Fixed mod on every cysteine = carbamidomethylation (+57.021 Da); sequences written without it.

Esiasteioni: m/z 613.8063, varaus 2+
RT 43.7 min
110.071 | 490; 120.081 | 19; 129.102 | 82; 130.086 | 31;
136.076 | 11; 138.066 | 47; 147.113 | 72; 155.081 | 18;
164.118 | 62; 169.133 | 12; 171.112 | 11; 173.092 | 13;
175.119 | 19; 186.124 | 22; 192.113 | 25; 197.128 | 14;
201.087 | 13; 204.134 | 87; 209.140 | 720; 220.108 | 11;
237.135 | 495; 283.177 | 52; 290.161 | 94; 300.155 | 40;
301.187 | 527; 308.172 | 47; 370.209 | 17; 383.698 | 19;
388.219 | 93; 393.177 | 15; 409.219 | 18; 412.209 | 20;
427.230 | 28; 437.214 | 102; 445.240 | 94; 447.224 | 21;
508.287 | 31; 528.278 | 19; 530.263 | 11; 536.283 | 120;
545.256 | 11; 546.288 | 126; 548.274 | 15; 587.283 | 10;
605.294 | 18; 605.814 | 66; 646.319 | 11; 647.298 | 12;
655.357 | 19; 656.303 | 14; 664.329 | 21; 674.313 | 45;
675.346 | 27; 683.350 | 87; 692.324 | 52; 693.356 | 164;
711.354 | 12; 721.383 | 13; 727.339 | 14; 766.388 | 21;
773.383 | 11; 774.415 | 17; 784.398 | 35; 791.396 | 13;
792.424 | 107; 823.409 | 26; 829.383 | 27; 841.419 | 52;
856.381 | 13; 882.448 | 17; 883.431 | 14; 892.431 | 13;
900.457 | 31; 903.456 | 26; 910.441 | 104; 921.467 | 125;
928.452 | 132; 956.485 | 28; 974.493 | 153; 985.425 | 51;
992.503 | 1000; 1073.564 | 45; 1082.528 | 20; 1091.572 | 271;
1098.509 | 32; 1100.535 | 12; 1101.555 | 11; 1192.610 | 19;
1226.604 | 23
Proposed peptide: KLEEYYPER
Confidence in the match: 90%
Mods: none | Molecular formula: C56H83N13O18 | Calculated mass: 1225.5979 Da | Precursor error: +0.1 ppm | Share of listed intensity explained: 3% | Bond coverage: 5 of 8 | Measured neutral mass: 1225.598 Da
Identified fragments: y7 at 985.425, y8 at 1098.509, precursor at 1226.604, y1 at 175.119, precursor-NH3^2 at 605.294, y5 at 727.339, y6 at 856.381, imm. Y at 136.076

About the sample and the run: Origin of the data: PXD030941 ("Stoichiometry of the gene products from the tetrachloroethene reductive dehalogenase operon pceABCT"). For digestion, trypsin was used. The instrument in this experiment was Orbitrap Exploris 480.